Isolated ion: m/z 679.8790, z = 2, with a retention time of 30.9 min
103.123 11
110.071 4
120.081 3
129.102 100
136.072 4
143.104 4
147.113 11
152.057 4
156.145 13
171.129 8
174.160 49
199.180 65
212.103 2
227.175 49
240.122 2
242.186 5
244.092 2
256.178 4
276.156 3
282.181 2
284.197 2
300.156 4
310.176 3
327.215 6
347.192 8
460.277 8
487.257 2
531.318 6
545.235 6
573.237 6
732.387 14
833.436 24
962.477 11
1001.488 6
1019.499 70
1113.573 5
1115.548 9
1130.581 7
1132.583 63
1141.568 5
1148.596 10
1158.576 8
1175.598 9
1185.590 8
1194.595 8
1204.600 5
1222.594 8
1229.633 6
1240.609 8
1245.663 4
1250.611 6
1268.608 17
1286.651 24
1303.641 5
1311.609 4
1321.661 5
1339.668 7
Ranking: {"ILLGETSNALAEK": "99%"}
Matched intensity: 61% | Backbone bonds with an ion: 11 of 12 | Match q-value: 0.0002
Fragment annotation: y_1-H2O 129.102 | y_1 147.113 | a_2 199.180 | b_2 227.175 | y_2 276.156 | internal LLG 284.197 | internal LGE 300.156 | y_3 347.192 | y_4 460.277 | y_5 531.318 | y_7 732.387 | y_8 833.436 | y_9 962.477 | y_10-H2O 1001.488 | y_10 1019.499 | y_11-NH3 1115.548 | y_11 1132.583 | y_12 1245.663

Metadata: Proteolytic enzyme: trypsin.